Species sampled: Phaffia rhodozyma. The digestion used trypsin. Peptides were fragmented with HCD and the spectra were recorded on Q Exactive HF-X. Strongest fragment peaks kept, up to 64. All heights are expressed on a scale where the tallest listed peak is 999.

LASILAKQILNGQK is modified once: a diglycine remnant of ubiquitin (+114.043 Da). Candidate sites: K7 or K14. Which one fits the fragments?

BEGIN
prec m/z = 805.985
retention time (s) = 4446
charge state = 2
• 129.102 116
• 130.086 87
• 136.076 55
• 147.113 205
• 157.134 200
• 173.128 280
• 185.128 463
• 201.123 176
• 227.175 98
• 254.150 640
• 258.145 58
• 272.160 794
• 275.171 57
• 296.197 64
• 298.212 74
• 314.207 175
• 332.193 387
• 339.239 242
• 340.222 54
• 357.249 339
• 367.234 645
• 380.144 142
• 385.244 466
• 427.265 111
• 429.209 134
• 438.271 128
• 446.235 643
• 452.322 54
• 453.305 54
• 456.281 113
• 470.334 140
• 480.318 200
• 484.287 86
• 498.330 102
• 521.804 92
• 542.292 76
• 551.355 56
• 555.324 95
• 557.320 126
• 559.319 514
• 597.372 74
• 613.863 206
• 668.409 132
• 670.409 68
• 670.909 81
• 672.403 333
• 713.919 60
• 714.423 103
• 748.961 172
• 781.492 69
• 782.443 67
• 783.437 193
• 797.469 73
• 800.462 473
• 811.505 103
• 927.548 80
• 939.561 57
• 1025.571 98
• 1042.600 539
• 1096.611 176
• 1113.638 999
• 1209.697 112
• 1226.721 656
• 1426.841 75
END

Ion(s) y3 at 332.193, y5 at 559.319 and y7 at 800.462: match for K7, no match for K14. The site is K7: LASILAK(gg)QILNGQK.

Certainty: confident, 99%
Interpreted peaks: y9 (1113.638) | b3 (272.160) | y10 (1226.721) | b4-18 (367.234) | y4 (446.235) | b3-18 (254.150) | y8 (1042.600) | y5 (559.319) | y7 (800.462) | b4 (385.244) | b2 (185.128) | y3 (332.193) | a4 (357.249) | y6 (672.403) | internal SI-28 (173.128) | y10(2+) (613.863) | y1 (147.113) | b5-18 (480.318) | a2 (157.134) | y7-17 (783.437) | y9-17 (1096.611) | internal SI (201.123) | internal SIL (314.207) | a5 (470.334) | y4-17 (429.209) | y9(2+) (557.320) | y1-18 (129.102) | y10-17 (1209.697) | internal LAK(gg) (427.265) | y12(2+) M+1 (714.423) | b7 (811.505) | b5 (498.330) | y8-17 (1025.571) | internal IL (227.175) | internal LAK(gg)Q (555.324) | y8(2+) (521.804) | y1-17 (130.086) | internal K(gg)QI (484.287) | y11(2+) M+1 (670.909) | y5-17 (542.292) | y12 (1426.841) | internal K(gg)QIL (597.372) | internal ILA (298.212) | p-17(2+) (797.469) | y11(2+) (670.409) | internal SIL-18 (296.197) | y12(2+) (713.919) | y2-17 (258.145) | b8 (939.561) | y2 (275.171) | b6-18 (551.355)